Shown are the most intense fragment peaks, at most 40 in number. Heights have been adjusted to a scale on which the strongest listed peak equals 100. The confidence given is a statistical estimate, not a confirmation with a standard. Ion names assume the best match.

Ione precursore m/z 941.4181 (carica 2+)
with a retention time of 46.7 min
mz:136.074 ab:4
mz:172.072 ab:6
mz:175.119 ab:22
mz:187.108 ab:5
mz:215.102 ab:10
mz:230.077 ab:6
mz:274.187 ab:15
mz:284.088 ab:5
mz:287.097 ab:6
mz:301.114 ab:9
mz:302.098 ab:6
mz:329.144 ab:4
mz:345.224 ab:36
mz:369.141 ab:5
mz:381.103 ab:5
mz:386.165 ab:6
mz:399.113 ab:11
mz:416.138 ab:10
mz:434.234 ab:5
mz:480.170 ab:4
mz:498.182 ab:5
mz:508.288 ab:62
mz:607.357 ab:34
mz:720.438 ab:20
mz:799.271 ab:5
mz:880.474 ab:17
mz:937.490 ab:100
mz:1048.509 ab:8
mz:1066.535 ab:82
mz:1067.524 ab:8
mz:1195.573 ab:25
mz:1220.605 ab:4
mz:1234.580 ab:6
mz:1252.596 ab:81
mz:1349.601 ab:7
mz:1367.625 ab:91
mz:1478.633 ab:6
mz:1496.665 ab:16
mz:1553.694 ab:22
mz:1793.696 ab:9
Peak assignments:
175.119 → y1 +R
274.187 → y2 +V
345.224 → y3 +A
508.288 → y4 +Y
607.357 → y5 +V
720.438 → y6 +I
880.474 → y7 +C(cam)
937.490 → y8 +G
1066.535 → y9 +E
1195.573 → y10 +E
1252.596 → y11 +G
1367.625 → y12 +D
1496.665 → y13 +E
1553.694 → y14 +G
215.102 → b2 +VD
329.144 → b3 +N
386.165 → b4 +G
1234.580 → y11-H2O
1349.601 → y12-H2O
369.141 → b4-NH3
498.182 → b5-NH3
799.271 → b8-NH3
187.108 → a2
172.072 → int. NG
230.077 → int. DN
284.088 → int. GED-H2O
287.097 → int. DNG
301.114 → int. NGE
302.098 → int. GED
416.138 → int. DNGE
136.074 → immonium Y
Interpretation: VDNGEDGEEGC(cam)IVYAVR, probability 99%
Elemental formula: C77H120N22O31S | Calculated mass: 1880.8211 Da | Explained intensity: 92% | Cleavages seen: 15 of 16 | Protein match: 3'(2'),5'-bisphosphate nucleotidase (SMACR_04112, A0A8S8ZIN2)

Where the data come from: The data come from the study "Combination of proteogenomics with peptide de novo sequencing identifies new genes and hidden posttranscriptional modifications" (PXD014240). Source organism: Sordaria macrospora. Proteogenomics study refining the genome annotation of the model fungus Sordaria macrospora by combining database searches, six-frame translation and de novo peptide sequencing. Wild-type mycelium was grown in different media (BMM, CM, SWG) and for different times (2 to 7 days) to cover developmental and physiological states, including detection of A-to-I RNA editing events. Protease used: trypsin.